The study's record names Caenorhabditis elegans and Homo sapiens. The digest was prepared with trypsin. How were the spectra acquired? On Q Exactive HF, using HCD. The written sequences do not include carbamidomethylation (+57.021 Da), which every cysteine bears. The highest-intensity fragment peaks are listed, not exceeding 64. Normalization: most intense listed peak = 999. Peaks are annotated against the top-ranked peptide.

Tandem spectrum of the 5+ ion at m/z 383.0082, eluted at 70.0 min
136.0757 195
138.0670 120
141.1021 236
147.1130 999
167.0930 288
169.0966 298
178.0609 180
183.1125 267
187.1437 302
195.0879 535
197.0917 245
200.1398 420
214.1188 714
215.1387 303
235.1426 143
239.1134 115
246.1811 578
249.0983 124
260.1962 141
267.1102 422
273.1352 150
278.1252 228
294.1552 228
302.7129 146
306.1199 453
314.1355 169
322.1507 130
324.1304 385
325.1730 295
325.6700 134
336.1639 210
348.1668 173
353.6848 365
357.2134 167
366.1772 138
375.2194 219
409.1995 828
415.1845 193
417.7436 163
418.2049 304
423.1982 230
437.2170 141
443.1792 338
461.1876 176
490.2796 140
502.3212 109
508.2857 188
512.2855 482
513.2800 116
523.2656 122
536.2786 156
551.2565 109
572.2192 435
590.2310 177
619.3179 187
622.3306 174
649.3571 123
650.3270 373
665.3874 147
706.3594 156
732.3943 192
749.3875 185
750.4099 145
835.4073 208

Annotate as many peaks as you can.
y1 at 147.1130, b2-NH3 at 197.0917, b2 at 214.1188, y2 at 246.1811, int. GHV at 294.1552, int. EGH-H2O at 306.1199, int. EGH at 324.1304, y5++ at 325.1730, b6++ at 325.6700, int. HEV-H2O at 348.1668, y6++ at 353.6848, y3-H2O at 357.2134, int. HEV at 366.1772, y3 at 375.2194, y7-H2O++ at 409.1995, y7++ at 418.2049, int. EGHV at 423.1982, int. LEGH at 437.2170, int. EGHH at 461.1876, y4 at 512.2855, a6 at 622.3306, b6 at 650.3270, y6 at 706.3594, b7 at 749.3875, y7 at 835.4073

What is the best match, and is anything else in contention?
VNLEGHVLTIEGHHEVK, near certain, 99%